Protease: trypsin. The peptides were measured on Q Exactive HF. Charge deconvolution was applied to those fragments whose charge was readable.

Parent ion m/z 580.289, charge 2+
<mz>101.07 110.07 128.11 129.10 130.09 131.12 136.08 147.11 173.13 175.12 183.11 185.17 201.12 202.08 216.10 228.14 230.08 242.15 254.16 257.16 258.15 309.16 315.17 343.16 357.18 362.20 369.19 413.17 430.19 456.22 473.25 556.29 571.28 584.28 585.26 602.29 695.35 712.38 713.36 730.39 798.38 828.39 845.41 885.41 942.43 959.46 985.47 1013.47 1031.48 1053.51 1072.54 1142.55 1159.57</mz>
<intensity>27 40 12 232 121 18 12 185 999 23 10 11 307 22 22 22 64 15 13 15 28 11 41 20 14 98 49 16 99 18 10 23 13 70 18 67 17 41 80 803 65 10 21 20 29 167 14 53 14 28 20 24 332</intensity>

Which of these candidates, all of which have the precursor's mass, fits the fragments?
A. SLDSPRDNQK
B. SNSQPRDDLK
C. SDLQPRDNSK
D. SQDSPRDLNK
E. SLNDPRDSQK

Answer E: SLNDPRDSQK.

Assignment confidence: 99%
Peak labels:
| m/z | ion |
|---|---|
| 147.11 | y1 |
| 362.20 | y3 |
| 730.39 | y6 |
| 845.41 | y7 |
| 959.46 | y8 |
| 1072.54 | y9 |
| 201.12 | b2 |
| 315.17 | b3 |
| 430.19 | b4 |
| 798.38 | b7 |
| 885.41 | b8 |
| 1013.47 | b9 |
| 129.10 | y1-H2O |
| 130.09 | y1-NH3 |
| 257.16 | y2-H2O |
| 258.15 | y2-NH3 |
| 712.38 | y6-H2O |
| 713.36 | y6-NH3 |
| 357.18 | y6-NH3^2 |
| 828.39 | y7-NH3 |
| 942.43 | y8-NH3 |
| 183.11 | b2-H2O |
| 413.17 | b4-NH3 |
| 173.13 | a2 |
| 985.47 | a9 |
| 571.28 | parent-H2O^2 |
| 1159.57 | parent |
| 202.08 | internal-ND-CO |
| 216.10 | internal-SQ |
| 228.14 | internal-LN |
| 230.08 | internal-ND |
| 254.16 | internal-PR |
| 343.16 | internal-LND |
| 369.19 | internal-DPR |
| 456.22 | internal-PRDS |
| 584.28 | internal-PRDSQ |
| 101.07 | imm(Q) |